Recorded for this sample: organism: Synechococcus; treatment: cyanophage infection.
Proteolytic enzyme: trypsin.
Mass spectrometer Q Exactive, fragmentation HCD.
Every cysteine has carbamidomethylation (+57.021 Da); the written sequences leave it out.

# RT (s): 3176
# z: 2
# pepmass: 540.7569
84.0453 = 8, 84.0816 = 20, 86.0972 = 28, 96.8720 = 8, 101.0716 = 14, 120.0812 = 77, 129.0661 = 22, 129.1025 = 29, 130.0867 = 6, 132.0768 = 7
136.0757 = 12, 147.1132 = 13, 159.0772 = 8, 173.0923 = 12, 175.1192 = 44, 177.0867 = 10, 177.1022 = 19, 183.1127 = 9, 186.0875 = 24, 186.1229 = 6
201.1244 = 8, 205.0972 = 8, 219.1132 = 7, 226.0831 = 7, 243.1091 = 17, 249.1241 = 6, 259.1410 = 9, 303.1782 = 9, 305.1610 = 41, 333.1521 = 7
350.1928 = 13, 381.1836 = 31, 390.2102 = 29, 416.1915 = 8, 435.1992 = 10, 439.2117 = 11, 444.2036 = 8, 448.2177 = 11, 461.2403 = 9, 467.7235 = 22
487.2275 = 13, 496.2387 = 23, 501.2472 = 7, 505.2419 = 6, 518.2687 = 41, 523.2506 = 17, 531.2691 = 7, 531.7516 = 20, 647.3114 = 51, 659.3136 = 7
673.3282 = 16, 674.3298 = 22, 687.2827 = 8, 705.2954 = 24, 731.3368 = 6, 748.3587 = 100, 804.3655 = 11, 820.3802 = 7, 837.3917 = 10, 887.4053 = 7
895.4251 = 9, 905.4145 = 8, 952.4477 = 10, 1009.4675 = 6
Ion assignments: y1 +R = 175.1192 | y2 +Q = 303.1782 | y3 +S = 390.2102 | y4 +Q = 518.2687 | y5 +E = 647.3114 | y6 +T = 748.3587 | y7 +F = 895.4251 | y7++ = 448.2177 | y8 +G = 952.4477 | y9 +G = 1009.4675 | y9++ = 505.2419 | b2 +AG = 129.0661 | b3 +G = 186.0875 | b4 +F = 333.1521 | y4-NH3 = 501.2472 | y6-NH3 = 731.3368 | y7-H2O++ = 439.2117 | y8-H2O++ = 467.7235 | y9-H2O++ = 496.2387 | b5-H2O = 416.1915 | a2 = 101.0716 | a4 = 305.1610 | precursor-H2O++ = 531.7516 | int. GF-CO = 177.1022 | int. GF = 205.0972 | int. FT = 249.1241 | imm. E-H2O = 84.0453 | imm. F = 120.0812
Best hit: AGGFTEQSQR (0.99)
Modifications: none | Error: -0.3 ppm | Backbone bonds with an ion: 9 of 9 | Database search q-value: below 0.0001